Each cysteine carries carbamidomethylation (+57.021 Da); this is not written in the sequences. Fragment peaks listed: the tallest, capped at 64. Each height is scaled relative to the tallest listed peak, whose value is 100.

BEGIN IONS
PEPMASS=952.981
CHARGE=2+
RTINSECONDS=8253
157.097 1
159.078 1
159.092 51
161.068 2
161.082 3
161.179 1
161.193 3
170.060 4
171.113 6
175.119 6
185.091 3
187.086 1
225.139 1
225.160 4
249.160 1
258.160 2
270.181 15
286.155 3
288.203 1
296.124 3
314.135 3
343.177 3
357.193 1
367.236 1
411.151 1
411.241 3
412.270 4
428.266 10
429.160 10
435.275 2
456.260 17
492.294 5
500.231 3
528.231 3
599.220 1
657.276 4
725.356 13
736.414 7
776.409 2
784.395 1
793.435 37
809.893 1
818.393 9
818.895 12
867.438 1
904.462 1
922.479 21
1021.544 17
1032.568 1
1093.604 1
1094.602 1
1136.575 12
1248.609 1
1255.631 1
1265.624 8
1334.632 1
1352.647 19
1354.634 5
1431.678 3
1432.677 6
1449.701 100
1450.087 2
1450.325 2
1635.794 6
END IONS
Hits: {"LGVWPSEDVEGPFGFLR": "99%"}
PTMs: none
Bonds covered: 14 of 16
Taxon: Bdellovibrio bacteriovorus
Neutral mass: 1903.947 Da
Peak identities: 157.097 [internal-GV], 159.092 [imm. W], 171.113 [b2], 175.119 [y1], 185.091 [internal-PS], 258.160 [internal-VW-CO], 270.181 [b3], 286.155 [internal-VW], 288.203 [y2], 296.124 [internal-PSE-H2O], 314.135 [internal-PSE], 343.177 [internal-GVW], 428.266 [a4], 429.160 [internal-PSED], 435.275 [y3], 456.260 [b4], 492.294 [y4], 528.231 [internal-PSEDV], 657.276 [internal-PSEDVE], 725.356 [y13++], 736.414 [y6], 776.409 [y7-NH3], 793.435 [y7], 818.393 [y14++], 818.895 [y14++ iso1], 904.462 [y8-H2O], 922.479 [y8], 1021.544 [y9], 1136.575 [y10], 1265.624 [y11], 1334.632 [y12-H2O], 1352.647 [y12], 1431.678 [y13-H2O], 1432.677 [y13-NH3], 1449.701 [y13], 1635.794 [y14]

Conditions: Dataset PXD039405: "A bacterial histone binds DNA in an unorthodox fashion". Whole cell extracts or sucrose-gradient fractions digested with LysC/trypsin (iST PreOmics kit); nano-LC C18 with DMSO/formic acid gradients; data-dependent positive mode on Q Exactive (HCD) or LTQ Orbitrap Velos (CID); MaxQuant label-free quantification. Conditions of this sample: organism: Bdellovibrio bacteriovorus; material: cells; extract: whole cell extract; method: Q Exactive, HCD, 120 min gradient. Enzymatic digestion was performed using trypsin. Fragmentation = HCD.